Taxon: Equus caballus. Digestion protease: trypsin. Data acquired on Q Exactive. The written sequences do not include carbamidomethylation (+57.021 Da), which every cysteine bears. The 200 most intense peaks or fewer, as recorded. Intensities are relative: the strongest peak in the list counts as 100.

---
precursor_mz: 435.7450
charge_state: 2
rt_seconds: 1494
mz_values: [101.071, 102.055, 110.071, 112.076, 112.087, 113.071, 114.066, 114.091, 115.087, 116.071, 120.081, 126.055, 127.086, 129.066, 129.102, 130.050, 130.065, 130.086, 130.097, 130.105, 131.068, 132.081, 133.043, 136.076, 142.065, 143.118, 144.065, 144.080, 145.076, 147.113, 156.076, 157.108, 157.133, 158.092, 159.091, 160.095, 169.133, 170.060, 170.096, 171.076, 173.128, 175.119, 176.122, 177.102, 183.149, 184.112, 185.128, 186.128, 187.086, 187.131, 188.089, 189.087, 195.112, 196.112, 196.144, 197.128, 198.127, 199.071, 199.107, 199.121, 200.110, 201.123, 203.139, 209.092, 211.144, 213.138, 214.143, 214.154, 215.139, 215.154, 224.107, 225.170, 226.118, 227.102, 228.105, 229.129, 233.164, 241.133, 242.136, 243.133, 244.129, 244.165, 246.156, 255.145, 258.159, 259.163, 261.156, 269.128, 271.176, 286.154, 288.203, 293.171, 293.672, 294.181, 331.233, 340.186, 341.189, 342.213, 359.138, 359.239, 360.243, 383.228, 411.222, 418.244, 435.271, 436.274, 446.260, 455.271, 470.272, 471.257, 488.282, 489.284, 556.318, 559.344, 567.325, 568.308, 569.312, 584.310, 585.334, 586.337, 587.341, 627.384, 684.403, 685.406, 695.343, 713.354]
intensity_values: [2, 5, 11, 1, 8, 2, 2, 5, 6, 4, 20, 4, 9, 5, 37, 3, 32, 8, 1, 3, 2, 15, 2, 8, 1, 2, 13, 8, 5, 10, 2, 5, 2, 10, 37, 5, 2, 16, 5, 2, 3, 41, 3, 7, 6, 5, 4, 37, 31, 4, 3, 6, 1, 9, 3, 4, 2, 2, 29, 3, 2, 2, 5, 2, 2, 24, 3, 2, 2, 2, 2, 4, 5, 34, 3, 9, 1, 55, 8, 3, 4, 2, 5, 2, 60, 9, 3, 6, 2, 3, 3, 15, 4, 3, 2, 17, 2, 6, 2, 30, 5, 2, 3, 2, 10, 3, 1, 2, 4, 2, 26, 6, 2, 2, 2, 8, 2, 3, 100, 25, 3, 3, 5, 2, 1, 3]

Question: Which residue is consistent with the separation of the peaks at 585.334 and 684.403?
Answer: The observed gap, 99.069, agrees with the residue mass of valine (V), 99.068.

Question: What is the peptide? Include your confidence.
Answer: WVPELAR
Est. probability: 99%
Also possible: -

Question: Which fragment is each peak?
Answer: 102.055 imm(E), 112.087 imm(R-NH3), 157.108 y1-H2O, 158.092 y1-NH3, 159.091 imm(W), 160.095 imm(W) iso1, 175.119 y1, 176.122 y1 iso1, 229.129 y2-NH3, 246.156 y2, 258.159 a2, 259.163 a2 iso1, 286.154 b2, 293.171 y5++, 293.672 y5++ iso1, 340.186 int(PEL), 341.189 int(PEL) iso1, 342.213 y3-NH3, 359.239 y3, 360.243 y3 iso1, 411.222 int(PELA), 470.272 y4-H2O, 471.257 y4-NH3, 488.282 y4, 489.284 y4 iso1, 567.325 y5-H2O, 568.308 y5-NH3, 569.312 y5-NH3 iso1, 585.334 y5, 586.337 y5 iso1, 587.341 y5 iso2, 684.403 y6, 685.406 y6 iso1

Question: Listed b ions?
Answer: b2.

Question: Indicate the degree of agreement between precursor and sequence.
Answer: -0.6 ppm, based on a calculated m/z of 435.7452.

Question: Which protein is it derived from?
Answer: Milk fat globule EGF and factor V/VIII domain containing (MFGE8, F7B0S3), residues 215 to 221; the same sequence is also encoded elsewhere (other genes: 2).

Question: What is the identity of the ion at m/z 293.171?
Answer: m/z 293.171 is identified as y5++, representing the last 5 residues (PELAR), charge 2+.